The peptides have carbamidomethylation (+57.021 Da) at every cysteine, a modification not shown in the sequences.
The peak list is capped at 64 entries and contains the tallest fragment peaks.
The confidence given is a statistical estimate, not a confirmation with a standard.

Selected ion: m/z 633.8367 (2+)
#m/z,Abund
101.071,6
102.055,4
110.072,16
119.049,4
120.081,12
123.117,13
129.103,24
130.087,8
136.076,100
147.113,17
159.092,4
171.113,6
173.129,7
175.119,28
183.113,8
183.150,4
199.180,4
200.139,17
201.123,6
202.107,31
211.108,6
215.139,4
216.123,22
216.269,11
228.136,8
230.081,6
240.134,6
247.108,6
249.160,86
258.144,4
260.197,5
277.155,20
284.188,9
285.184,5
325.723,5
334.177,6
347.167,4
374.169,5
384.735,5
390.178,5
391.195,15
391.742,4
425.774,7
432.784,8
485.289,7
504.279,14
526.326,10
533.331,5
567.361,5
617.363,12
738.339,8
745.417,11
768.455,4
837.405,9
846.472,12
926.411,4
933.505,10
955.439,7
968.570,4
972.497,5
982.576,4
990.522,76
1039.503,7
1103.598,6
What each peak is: y_1 +R 175.119 | y_3 +SE 391.195 | y_4 +L 504.279 | y_5 +L 617.363 | y_6 +Q 745.417 | y_7 +T 846.472 | y_8 +S 933.505 | y_9 +G 990.522 | y_10 +L 1103.598 | b_2 +YL 277.155 | b_3 +G 334.177 | y_3-17 374.169 | a_2 249.160 | int. LG 171.113 | int. LS-28 173.129 | int. LS-18 183.113 | int. LS 201.123 | int. LGS-18 240.134 | int. LGS 258.144 | imm Q 101.071 | imm E 102.055 | imm Y 136.076
Peptide candidates:
#1 YLGSTQLLSER [99%]
Elemental formula: C55H91N15O19
Calculated monoisotopic mass: 1265.6616 Da
Intensity explained: 56%
Bond coverage: 9 of 10
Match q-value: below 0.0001
Residues the ladder does not order: S9-E10

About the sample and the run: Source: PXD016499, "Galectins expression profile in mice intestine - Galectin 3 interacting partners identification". Sample source (organism): Mus musculus. Sample conditions: strain: C57BL/6; material: jejunum enterocytes. Cleavage enzyme: trypsin. The spectra were recorded with HCD fragmentation.